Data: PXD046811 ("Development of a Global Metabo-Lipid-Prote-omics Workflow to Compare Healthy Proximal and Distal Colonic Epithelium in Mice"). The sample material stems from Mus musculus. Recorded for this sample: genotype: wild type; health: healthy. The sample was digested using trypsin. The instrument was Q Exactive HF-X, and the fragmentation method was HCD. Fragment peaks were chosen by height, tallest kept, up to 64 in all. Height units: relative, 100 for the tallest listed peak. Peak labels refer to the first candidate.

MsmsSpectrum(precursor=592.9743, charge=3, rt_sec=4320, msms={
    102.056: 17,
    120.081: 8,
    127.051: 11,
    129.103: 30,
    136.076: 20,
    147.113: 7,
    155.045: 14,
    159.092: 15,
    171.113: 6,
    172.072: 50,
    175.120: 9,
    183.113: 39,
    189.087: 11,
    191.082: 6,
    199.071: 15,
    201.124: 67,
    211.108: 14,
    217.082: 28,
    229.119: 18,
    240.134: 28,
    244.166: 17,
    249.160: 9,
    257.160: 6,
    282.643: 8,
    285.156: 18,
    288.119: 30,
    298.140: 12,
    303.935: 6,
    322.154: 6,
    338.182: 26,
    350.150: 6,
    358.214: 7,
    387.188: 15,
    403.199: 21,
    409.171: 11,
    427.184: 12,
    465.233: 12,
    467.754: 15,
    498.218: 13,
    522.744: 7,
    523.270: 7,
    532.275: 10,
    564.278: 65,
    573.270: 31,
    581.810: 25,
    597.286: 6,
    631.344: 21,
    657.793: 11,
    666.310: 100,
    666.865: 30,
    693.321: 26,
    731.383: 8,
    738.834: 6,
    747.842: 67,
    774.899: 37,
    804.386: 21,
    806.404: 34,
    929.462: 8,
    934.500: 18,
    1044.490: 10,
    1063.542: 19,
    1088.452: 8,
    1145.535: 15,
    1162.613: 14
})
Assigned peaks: a2 (201.124), y4 (564.278), y13^2 (774.899), y6 (806.404), y11^2 (666.865), int. SEA (288.119), int. SE (217.082), y2 (338.182), y5 (693.321), y9^2 (581.810), y10^2 (631.344), immonium Y (136.076), y8 (1063.542), b2 (229.119), y7 (934.500), a1 (102.056), y7^2 (467.754), int. VSEA (387.188), int. SE-18 (199.071), y9 (1162.613), b2-18 (211.108), b5-18 (498.218), b4-18 (427.184), b3-18 (298.140), int. SE-28 (189.087), y8^2 (532.275), y1 (175.120), y12^2 (731.383), y4^2 (282.643), y8-18^2 (523.270), b6-18 (597.286), int. AV (171.113)
Plausible peptides:
* EVSEAVVEKLEPEYR (confidence 99%)
Mass error: +3.9 ppm
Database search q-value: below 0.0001
From protein: Basement membrane-specific heparan sulfate proteoglycan core protein (Hspg2, Q05793)
Protein positions: 110-124
Species: Mus musculus
Precursor neutral mass: 1775.901 Da
Order not fixed by the main ion series: E1-V2, P12-E13